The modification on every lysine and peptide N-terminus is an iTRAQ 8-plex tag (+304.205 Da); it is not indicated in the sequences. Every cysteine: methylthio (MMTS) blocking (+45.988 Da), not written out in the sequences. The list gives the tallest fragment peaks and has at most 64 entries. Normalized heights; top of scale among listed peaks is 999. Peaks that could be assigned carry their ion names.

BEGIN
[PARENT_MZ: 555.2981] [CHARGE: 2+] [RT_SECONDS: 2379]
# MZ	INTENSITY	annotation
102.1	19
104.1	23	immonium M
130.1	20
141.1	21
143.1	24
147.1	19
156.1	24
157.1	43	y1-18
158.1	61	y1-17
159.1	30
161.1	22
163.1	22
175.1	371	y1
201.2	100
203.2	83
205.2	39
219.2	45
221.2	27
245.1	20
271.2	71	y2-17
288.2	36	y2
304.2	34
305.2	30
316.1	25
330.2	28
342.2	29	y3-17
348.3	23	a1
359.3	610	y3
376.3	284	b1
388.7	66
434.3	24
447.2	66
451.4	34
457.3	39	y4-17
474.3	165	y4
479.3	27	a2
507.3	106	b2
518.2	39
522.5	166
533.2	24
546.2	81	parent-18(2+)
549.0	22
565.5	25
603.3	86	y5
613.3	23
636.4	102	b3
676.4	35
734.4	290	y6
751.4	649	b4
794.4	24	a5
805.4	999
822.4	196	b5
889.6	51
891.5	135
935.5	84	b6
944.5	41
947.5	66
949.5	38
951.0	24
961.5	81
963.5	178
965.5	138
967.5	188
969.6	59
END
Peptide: AMEDAIR
Assignment confidence: firm
Close rivals: none close
Modified residues: only the fixed ones
Formula: C39[13C]7H80N13[15N]O15S
Calculated monoisotopic mass: 1108.5853 Da
Explained intensity: 52%
Bonds covered: 6 of 6
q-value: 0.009
Precursor neutral mass: 1108.582 Da
Stretches of unproven order: none

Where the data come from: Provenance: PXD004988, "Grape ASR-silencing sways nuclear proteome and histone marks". Sample: Vitis vinifera. The study examines how RNAi knockdown of the grape ASR gene VvMSA affects the nuclear proteome of embryogenic cells. Nuclear proteins from wild-type and VvMSA-RNAi cells, four biological replicates each, were split into three sequential extraction fractions. Each fraction set was compared by iTRAQ 8-plex after SCX peptide fractionation. Sample conditions: strain: 41B embryogenic cell line; material: nuclei of embryogenic suspension cells; medium: half-strength MS medium with glycerol, maltose and naphthoxyacetic acid; extract: NaCl fraction (nucleosolic proteins); itraq mix: wild type (4 channels) and VvMSA-RNAi (4 channels). Proteolysis was carried out with trypsin. Run on LTQ Orbitrap Velos. The fragment scans are low resolution (about ±0.5 m/z).